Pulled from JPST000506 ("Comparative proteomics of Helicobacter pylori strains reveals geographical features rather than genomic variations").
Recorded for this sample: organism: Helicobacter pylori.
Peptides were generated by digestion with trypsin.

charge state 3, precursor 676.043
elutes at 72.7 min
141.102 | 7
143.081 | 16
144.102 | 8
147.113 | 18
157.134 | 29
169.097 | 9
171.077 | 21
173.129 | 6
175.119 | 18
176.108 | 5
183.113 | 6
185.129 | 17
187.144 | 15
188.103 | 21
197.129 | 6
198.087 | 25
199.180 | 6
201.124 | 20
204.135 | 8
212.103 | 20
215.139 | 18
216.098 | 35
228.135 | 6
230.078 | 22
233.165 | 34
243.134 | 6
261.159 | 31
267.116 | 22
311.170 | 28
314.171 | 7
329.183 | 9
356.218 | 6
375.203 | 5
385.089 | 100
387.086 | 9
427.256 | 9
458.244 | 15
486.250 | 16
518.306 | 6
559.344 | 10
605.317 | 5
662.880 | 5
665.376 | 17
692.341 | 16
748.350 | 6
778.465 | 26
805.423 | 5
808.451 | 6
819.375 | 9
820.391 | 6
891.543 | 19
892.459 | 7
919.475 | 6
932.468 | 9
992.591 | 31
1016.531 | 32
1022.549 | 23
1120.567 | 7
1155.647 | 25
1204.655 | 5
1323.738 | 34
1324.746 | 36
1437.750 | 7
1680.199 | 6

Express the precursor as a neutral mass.
Evaluating 3 × (m/z − 1.00728) gives 2025.107 Da.

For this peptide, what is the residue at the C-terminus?
R (arginine).

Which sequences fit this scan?
1) NTIFLNPAYTILFQSKR (prob. 99%)

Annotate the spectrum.
175.12 (y1), 188.10 (a2), 198.09 (b2-H2O), 216.10 (b2), 311.17 (b3-H2O), 329.18 (b3), 375.20 (internal FLN), 458.24 (b4-H2O), 518.31 (y4), 665.38 (y5), 778.47 (y6), 891.54 (y7), 992.59 (y8), 1016.53 (b9-H2O), 1155.65 (y9), 1323.74 (y11), 1324.75 (y11 M+1)

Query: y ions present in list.
y1, y4, y5, y6, y7, y8, y9 and y11.

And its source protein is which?
Glutathionylspermidine synthase preATP-grasp family protein (EC574_00215, A0A083YCV7, Helicobacter pylori), residues 261 to 277; number of other genes with the same peptide: 37.